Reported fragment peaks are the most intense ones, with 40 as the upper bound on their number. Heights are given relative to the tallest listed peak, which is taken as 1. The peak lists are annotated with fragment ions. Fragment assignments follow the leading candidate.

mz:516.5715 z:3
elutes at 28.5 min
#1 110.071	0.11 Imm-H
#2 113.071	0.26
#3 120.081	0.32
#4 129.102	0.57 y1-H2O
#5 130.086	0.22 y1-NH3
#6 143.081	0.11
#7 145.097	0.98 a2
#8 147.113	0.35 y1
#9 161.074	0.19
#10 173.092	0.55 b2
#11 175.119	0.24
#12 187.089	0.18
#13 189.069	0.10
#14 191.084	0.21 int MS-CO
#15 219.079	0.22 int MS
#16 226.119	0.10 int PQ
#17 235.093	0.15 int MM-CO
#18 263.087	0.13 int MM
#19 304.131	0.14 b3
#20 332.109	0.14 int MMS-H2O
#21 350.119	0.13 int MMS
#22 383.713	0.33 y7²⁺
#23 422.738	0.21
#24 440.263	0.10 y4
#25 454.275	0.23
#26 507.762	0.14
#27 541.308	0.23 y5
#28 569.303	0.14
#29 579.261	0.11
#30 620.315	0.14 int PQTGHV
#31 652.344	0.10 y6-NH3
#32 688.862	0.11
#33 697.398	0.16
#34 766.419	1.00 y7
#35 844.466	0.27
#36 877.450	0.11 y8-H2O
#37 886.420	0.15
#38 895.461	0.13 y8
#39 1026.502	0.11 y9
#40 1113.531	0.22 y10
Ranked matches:
1. TAMMSMEPQTGHVK - 99%
Chemical formula: C63H106N18O21S3; Calculated mass: 1546.6942 Da; Mass error: -1.0 ppm; Share of listed intensity explained: 69%; Bond coverage: 9 of 13; Observed mass: 1546.693 Da

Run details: Sample: Maribacter sp. MAR_2009_72. Experimental condition: strain: MAR_2009_72 (DSM 29384); material: cells; medium: HaHa_100V with 0.3 g/L casamino acids; treatment: galactose; dose: 2 g/L; time: harvest at OD600 0.25. Cleavage enzyme: trypsin. Tandem mass spectra were obtained on Q Exactive HF by means of HCD fragmentation.